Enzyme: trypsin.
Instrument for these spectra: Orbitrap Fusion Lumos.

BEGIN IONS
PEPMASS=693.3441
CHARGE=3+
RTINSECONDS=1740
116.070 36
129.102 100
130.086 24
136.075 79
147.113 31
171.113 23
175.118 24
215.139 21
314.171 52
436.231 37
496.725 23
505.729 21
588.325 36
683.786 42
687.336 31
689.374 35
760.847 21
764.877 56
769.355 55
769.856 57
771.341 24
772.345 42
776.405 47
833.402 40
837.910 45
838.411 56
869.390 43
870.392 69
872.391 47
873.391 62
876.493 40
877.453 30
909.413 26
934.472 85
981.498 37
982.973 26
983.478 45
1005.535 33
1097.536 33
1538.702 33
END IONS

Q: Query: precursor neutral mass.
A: The calculation (m/z − 1.00728) × 3 returns 2077.010 Da.

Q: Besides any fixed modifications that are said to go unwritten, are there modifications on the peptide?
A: Yes. On the peptide: methylation on E3.

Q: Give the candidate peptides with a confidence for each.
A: LGE[Methyl]VKPGNGDYGTSTYHIR
Probability: 0.90

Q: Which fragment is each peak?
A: immonium Y 136.08 | b2 171.11 | y1 175.12 | b3 314.17 | y4 588.33 | y5 689.37 | y14-17^2+ 760.85 | y14^2+ 769.36 | y14^2+ 13C 769.86 | y6 776.41 | y15^2+ 833.40 | y7 877.45 | y8 934.47 | b10 981.50 | y18^2+ 982.97 | y18^2+ 13C 983.48 | y9 1097.54

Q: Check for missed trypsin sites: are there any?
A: None present.

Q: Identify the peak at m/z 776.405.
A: The signal at m/z 776.405 corresponds to y6, namely the last 6 residues (STYHIR), charge 1+.

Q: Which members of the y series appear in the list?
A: y1, y4, y5, y6, y7, y8, y9, y14, y15 and y18.